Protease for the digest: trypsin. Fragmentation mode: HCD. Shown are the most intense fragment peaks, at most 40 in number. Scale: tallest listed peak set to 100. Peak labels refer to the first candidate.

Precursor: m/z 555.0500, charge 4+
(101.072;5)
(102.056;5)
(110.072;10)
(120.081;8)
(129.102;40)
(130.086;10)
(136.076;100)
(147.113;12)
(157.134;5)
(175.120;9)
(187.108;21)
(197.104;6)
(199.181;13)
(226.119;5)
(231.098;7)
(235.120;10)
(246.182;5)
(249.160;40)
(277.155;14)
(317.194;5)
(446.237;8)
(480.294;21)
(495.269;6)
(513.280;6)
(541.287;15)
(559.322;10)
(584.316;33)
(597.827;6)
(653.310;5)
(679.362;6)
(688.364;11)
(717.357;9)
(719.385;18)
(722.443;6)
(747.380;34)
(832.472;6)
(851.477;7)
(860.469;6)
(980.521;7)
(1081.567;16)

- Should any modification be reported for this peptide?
  The answer is no.

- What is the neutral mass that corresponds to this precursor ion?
  2216.171 Da, i.e. (m/z − 1.00728) × 4.

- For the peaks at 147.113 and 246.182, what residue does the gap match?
  Gap: 99.069 | Match: valine (V) | Residue mass: 99.068

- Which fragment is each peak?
  y1 at 147.113 | y2 at 246.182 | y4 at 480.294 | y7 at 851.477 | y8 at 980.521 | y9 at 1081.567 | y9++ at 541.287 | y10++ at 597.827 | y11++ at 679.362 | b5 at 513.280 | b6 at 584.316 | b7 at 747.380 | b8 at 860.469 | y1-H2O at 129.102 | y1-NH3 at 130.086 | b2-NH3 at 197.104 | b5-H2O at 495.269 | a7 at 719.385 | a8 at 832.472 | internal-TE at 231.098 | internal-PH at 235.120 | internal-YI-CO at 249.160 | internal-YI at 277.155 | imm E at 102.056 | imm H at 110.072 | imm Y at 136.076

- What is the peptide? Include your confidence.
  GRPTTAYIYITEENKPHVK
Assignment confidence: secure, 99%

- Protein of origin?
  Hydrocephalus-inducing protein homolog (HYDIN, Q4G0P3), residues 3535 to 3553.

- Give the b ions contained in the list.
  b5, b6, b7 and b8.

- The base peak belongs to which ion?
  What appears at m/z 136.076 is imm Y, namely the immonium ion of tyrosine.